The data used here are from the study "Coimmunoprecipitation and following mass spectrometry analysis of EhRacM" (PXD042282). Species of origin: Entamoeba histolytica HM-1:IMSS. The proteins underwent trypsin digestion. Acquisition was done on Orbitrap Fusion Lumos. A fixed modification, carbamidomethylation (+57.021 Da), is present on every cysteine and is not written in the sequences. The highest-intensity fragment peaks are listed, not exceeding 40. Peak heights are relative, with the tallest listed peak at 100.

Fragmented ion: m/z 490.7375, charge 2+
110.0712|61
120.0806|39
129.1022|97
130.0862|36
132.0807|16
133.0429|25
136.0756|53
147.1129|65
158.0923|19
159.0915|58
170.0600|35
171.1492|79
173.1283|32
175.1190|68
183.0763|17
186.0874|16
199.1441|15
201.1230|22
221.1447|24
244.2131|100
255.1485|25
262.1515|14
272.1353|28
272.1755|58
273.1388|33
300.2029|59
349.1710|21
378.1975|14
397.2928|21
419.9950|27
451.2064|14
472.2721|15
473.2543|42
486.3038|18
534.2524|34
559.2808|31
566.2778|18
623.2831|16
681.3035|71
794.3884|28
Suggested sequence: WIDSTSSGK
Certainty: near certain, 99%
Elemental formula: C42H65N11O16; Calculated mass: 979.4611 Da; Backbone bonds with an ion: 5 of 8; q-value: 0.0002; Protein: Calreticulin (CRT, P83003); Position in protein: 27-35; Organism: Entamoeba histolytica; Precursor neutral mass: 979.460 Da
Fragment assignments:
ion	m/z
y(1)	147.1129
y(4)	378.1975
y(6)	566.2778
y(7)	681.3035
y(8)	794.3884
y(1)-H2O	129.1022
y(1)-NH3	130.0862
a(2)	272.1755
imm(W)	159.0915